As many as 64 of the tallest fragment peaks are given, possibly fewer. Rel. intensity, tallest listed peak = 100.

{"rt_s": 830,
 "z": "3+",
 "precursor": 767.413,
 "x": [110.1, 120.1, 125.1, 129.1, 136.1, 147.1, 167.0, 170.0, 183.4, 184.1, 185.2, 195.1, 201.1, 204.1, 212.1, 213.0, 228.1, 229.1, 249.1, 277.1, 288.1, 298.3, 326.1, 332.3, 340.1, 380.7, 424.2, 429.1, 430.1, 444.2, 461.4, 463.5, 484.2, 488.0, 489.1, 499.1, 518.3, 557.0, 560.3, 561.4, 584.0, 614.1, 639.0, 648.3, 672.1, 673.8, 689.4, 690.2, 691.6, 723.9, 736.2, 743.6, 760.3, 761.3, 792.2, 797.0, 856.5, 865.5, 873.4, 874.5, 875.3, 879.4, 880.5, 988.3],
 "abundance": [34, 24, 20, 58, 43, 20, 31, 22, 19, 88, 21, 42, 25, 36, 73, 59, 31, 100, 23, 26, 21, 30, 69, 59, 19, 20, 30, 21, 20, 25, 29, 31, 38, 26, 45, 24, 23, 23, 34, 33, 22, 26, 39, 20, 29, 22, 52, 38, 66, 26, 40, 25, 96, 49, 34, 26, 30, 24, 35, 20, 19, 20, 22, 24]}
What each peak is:
  129.1 y1-H2O+
  136.1 imm(Y)
  147.1 y1+
  201.1 a2+
  204.1 y2+
  229.1 b2+
  326.1 b3+
  332.3 y3+
  380.7 y7++
  424.2 b4-NH3+
  560.3 y5+
  648.3 b11-H2O++
  672.1 y12++
  689.4 y6+
  691.6 y18+++
  736.2 y13++
  760.3 y7+
  761.3 y7+ M+1
  873.4 y8+
  874.5 y8+ M+1
  988.3 y17++
Likeliest peptide: NNPDLYLKELLNLAENNKGK
Reliability: confident, 99%
Modifications: none
Calculated monoisotopic mass: 2299.2172 Da
Backbone bonds with an ion: 11 of 19
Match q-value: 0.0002
Order not shown by the fragments: D4-L7, E9-N12

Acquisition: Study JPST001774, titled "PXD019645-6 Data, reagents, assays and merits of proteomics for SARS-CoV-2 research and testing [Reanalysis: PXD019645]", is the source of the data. Proteolysis: trypsin. Data acquired on Orbitrap Fusion Lumos. MS2 resolution: low (0.5 m/z tolerance).